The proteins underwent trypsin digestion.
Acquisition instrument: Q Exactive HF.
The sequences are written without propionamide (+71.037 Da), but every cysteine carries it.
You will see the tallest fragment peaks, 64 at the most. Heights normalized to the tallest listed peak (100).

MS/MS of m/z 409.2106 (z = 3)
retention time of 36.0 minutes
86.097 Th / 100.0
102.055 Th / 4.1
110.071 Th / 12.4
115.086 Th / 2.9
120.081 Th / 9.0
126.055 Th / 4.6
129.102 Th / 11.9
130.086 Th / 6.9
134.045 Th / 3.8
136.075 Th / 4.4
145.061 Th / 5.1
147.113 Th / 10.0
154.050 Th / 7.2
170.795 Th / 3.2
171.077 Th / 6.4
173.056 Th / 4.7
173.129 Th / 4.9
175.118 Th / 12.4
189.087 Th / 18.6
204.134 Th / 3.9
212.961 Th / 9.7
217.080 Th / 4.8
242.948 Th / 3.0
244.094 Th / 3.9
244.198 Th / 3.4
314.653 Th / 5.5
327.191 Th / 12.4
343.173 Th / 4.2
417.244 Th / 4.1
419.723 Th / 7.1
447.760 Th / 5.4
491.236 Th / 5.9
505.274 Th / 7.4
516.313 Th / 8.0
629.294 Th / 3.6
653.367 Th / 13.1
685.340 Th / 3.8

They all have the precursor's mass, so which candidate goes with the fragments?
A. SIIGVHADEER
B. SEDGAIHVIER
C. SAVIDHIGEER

SEDGAIHVIER, listed as B. Matched b and y ions: 1 for A, 8 for B and 1 for C.

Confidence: confident
Peak annotations: {"175.12": "y1", "417.24": "y3", "516.31": "y4", "653.37": "y5", "327.19": "y5(2+)", "447.76": "y8(2+)", "505.27": "y9(2+)", "217.08": "b2", "189.09": "a2", "145.06": "DG-CO internal", "173.06": "DG internal", "244.09": "DGA internal", "86.10": "Imm-L/I", "102.06": "Imm-E", "110.07": "Imm-H"}